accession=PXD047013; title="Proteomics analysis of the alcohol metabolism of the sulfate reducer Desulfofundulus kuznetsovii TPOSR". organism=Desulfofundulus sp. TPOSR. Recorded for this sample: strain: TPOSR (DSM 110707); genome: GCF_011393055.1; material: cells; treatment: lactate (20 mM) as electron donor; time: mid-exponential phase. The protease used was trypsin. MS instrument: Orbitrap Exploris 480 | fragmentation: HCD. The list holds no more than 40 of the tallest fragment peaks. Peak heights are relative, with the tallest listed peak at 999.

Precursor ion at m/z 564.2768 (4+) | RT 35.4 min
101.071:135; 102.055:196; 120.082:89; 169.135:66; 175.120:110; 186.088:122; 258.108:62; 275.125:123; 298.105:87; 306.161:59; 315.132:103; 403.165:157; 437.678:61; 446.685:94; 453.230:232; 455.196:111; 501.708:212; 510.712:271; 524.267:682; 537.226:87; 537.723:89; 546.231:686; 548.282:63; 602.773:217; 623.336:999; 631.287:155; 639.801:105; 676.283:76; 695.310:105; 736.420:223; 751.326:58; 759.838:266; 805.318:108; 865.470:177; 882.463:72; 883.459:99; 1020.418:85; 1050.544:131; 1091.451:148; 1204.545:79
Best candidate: HHGQSEESQALGQEIVAFMR
How sure: weak
Close rivals: HHGQSEESQAIGQEIVAFMR - weak
Mass alone cannot separate the I and L versions.
Precursor neutral mass: 2253.078 Da
Fragment ions under the best match:
m/z 175.120: y1
m/z 306.161: y2
m/z 453.230: y3
m/z 524.267: y4
m/z 623.336: y5
m/z 736.420: y6
m/z 865.470: y7
m/z 1050.544: y9
m/z 275.125: b2
m/z 676.283: b6
m/z 805.318: b7
m/z 403.165: b7^2+
m/z 446.685: b8^2+
m/z 1020.418: b9
m/z 510.712: b9^2+
m/z 1091.451: b10
m/z 546.231: b10^2+
m/z 1204.545: b11
m/z 602.773: b11^2+
m/z 631.287: b12^2+
m/z 695.310: b13^2+
m/z 759.838: b14^2+
m/z 437.678: b8-H2O^2+
m/z 501.708: b9-H2O^2+
m/z 537.226: b10-H2O^2+
m/z 537.723: b10-NH3^2+
m/z 751.326: b14-NH3^2+
m/z 186.088: GQ internal
m/z 258.108: QE internal
m/z 315.132: GQE internal
m/z 101.071: immonium Q
m/z 102.055: immonium E
m/z 120.082: immonium F